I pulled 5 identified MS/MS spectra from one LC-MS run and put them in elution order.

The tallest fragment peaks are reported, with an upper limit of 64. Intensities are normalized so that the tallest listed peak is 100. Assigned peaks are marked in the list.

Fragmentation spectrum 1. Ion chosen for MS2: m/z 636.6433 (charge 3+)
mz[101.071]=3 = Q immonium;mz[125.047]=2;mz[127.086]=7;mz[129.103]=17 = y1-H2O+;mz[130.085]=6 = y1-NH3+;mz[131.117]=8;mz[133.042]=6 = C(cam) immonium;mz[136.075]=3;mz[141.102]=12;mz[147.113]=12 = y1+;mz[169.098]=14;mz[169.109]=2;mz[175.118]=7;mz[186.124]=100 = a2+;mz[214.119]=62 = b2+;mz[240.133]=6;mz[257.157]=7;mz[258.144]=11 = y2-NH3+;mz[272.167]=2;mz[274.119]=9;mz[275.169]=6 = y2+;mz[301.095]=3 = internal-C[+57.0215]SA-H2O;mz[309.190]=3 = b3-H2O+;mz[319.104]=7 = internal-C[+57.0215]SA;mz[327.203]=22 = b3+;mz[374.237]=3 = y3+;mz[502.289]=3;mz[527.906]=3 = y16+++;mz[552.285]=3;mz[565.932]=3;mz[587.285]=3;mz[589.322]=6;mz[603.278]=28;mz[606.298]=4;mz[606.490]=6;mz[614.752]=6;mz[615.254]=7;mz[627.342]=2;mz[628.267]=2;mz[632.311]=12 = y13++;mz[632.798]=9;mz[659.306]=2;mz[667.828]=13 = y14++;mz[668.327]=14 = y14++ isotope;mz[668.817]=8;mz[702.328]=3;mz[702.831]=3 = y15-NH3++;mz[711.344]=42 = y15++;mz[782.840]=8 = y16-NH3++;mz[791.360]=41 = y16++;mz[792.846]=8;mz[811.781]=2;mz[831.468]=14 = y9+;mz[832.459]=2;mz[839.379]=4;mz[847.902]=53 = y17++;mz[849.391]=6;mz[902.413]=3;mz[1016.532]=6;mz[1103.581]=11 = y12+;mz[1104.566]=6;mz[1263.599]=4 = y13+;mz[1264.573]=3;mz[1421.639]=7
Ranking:
1. NVLC[+57.0215]SAC[+57.0215]SGQGGKSGAVQK (prob. 99%)
Mods: carbamidomethylation on C4 and carbamidomethylation on C7; Molecular formula: C75H130N26O28S2; Protein: DnaJ homolog subfamily A member 2 (DNAJA2, O60884); Species: Homo sapiens

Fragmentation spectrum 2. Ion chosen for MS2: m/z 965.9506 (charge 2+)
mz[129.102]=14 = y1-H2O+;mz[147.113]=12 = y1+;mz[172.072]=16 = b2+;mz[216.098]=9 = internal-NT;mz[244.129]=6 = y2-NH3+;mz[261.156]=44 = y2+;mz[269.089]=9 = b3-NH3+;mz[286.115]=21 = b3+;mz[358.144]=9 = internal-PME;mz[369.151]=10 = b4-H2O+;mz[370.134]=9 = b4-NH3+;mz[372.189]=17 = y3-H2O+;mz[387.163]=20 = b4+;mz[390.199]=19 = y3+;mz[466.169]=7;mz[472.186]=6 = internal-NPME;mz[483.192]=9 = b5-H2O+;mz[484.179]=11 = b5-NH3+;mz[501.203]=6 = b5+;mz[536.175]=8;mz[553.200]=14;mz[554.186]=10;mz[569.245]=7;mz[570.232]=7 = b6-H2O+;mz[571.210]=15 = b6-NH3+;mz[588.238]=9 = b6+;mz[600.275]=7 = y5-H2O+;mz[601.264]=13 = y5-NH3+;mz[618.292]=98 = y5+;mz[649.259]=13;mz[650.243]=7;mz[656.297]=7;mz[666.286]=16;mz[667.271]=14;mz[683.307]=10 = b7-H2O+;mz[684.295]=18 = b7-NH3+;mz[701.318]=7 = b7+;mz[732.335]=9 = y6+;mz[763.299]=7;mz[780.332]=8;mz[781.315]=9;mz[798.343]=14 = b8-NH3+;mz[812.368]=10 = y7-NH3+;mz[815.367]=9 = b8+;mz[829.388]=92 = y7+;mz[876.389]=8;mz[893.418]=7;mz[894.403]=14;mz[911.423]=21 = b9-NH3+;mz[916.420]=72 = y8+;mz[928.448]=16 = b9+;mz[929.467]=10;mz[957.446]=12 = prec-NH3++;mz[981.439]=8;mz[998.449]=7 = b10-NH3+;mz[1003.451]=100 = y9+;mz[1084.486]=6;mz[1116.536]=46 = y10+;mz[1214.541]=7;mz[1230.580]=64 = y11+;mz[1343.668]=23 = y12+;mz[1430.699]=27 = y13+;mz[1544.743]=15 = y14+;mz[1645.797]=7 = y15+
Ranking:
1. NGNTNSLNLSSPNPMENK (prob. 99%)
Mods: none; Molecular formula: C77H127N25O31S; Protein: Trinucleotide repeat-containing gene 6B protein (TNRC6B, Q9UPQ9); Species: Homo sapiens

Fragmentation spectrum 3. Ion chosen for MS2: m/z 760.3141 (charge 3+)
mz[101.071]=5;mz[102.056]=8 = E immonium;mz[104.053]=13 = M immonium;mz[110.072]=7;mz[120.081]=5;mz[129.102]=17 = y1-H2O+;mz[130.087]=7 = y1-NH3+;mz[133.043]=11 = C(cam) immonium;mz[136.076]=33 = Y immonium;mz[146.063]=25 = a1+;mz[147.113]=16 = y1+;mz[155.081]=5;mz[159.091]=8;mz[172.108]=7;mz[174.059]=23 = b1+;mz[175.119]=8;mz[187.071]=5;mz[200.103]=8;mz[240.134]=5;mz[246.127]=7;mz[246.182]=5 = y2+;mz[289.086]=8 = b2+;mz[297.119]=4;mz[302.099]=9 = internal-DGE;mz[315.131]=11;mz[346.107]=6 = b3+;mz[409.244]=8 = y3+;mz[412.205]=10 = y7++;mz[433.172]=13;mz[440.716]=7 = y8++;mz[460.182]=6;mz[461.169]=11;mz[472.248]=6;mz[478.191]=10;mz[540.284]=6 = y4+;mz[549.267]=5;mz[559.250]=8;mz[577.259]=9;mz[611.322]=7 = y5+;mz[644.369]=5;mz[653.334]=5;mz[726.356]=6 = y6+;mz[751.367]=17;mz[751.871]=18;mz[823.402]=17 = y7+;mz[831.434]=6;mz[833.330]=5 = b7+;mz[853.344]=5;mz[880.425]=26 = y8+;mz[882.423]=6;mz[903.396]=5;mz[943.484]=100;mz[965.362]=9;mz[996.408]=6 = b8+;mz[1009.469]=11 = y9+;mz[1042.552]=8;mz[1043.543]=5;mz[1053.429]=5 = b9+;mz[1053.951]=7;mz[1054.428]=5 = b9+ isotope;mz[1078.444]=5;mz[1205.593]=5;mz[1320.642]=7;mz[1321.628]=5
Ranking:
1. [+42.0106]-MDGEEKTYGGC[+57.0215]EGPDAMYVK (prob. 99%)
Mods: acetylation on the N-terminus and carbamidomethylation on C11; Molecular formula: C95H143N23O36S3; Protein: Elongin-C (ELOC, Q15369); Species: Homo sapiens

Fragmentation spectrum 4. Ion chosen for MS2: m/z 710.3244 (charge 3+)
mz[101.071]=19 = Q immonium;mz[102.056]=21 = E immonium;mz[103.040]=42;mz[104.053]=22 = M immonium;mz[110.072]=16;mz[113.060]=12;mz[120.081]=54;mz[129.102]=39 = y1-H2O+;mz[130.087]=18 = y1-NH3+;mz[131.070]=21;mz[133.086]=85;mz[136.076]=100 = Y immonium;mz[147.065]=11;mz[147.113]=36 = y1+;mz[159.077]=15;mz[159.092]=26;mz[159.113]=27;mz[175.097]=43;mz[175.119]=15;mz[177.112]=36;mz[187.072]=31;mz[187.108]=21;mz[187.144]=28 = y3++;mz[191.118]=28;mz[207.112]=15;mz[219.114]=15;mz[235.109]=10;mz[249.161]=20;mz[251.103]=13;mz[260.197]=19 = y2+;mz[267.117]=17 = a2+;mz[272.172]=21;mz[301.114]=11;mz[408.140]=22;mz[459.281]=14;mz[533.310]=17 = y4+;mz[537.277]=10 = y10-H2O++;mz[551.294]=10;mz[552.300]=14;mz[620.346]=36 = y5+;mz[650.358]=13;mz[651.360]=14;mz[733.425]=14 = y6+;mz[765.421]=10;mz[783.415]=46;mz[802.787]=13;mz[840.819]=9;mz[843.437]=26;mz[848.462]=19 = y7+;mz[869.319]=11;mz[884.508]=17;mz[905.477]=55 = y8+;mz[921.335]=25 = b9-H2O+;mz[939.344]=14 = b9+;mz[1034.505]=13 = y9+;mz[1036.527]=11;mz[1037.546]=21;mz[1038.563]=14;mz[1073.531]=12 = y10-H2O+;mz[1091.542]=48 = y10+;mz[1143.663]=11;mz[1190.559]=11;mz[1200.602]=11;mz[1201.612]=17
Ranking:
1. MYGAQEDGSVGEGDLSC[+57.0215]ILK (prob. 99%)
Mods: carbamidomethylation on C17; Molecular formula: C88H141N23O34S2; Protein: Lysophosphatidylcholine acyltransferase 1 (LPCAT1, Q8NF37); Species: Homo sapiens

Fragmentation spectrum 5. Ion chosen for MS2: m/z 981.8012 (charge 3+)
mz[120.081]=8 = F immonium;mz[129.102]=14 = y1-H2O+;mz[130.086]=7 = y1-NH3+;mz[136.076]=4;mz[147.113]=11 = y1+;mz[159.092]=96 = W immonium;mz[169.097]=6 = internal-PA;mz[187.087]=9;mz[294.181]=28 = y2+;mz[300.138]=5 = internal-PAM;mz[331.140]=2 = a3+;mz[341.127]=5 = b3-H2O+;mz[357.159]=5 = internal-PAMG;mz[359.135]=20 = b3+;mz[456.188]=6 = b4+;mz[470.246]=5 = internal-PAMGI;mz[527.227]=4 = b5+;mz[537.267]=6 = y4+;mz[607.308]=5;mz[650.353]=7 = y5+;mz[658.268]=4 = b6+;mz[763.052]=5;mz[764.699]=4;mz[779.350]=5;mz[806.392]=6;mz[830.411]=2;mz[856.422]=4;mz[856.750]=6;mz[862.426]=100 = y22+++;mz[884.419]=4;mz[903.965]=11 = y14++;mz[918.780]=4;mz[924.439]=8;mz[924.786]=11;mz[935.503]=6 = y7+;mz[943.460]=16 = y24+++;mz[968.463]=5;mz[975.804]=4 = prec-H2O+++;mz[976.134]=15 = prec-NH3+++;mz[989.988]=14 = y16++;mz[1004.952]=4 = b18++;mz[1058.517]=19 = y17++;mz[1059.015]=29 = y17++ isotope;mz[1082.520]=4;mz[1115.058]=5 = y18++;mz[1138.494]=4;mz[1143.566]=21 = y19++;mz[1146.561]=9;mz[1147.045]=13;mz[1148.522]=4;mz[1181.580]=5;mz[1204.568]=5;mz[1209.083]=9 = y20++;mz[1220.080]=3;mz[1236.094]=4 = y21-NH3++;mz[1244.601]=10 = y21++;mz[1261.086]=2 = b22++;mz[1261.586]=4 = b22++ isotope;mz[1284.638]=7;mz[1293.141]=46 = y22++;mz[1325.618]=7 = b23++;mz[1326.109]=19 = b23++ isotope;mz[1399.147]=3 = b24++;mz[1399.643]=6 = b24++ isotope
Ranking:
1. DGWPAMGIHGDKSQQERDWVLNEFK (prob. 99%)
Mods: none; Molecular formula: C130H191N37O40S; Protein: Probable ATP-dependent RNA helicase DDX5 (DDX5, P17844); Species: Homo sapiens

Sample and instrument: Species sampled: Homo sapiens. Sample details: strain: HEK293T; medium: DMEM with 10% fetal calf serum and 2 mM glutamine; method: Q Exactive, HCD, label-free. The proteins were cleaved with trypsin. The experiment used HCD for fragmentation.